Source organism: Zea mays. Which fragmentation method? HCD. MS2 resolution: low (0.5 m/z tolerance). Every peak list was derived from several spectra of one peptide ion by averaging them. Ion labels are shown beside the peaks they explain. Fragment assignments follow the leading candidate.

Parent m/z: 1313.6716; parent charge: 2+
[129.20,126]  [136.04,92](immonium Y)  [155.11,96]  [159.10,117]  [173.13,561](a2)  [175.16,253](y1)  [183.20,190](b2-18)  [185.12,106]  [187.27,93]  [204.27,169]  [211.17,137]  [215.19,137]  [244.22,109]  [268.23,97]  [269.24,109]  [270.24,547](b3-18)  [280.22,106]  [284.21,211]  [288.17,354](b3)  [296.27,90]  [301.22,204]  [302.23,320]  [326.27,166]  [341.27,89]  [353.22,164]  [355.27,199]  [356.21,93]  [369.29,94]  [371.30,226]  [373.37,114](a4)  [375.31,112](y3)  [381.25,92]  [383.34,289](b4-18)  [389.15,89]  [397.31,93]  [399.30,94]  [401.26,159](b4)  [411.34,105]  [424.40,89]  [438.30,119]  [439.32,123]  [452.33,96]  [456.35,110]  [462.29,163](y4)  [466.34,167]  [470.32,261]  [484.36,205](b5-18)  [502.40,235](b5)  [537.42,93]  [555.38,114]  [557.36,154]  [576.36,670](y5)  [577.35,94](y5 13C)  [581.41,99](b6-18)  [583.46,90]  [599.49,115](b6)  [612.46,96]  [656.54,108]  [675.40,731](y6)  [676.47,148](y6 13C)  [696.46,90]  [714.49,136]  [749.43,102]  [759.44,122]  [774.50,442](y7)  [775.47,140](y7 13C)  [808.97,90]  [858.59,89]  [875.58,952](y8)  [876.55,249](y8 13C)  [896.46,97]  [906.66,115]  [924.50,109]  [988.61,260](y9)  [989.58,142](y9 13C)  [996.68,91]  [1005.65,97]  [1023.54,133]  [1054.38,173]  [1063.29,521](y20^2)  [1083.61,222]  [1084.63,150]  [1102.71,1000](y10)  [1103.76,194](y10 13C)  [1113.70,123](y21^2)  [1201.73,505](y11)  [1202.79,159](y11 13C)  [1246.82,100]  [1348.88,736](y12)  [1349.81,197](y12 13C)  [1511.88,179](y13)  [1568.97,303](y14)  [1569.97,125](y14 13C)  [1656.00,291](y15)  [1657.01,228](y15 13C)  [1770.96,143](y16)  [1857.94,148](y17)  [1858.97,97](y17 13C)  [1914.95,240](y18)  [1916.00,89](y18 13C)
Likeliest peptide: SLSITPLGSDSGYFVNITVVNSAER, probability 0.99
Chemical formula: C115H184N30O40
Calculated monoisotopic mass: 2625.3286 Da
Order not fixed by the main ion series: S1-S3, A23-E24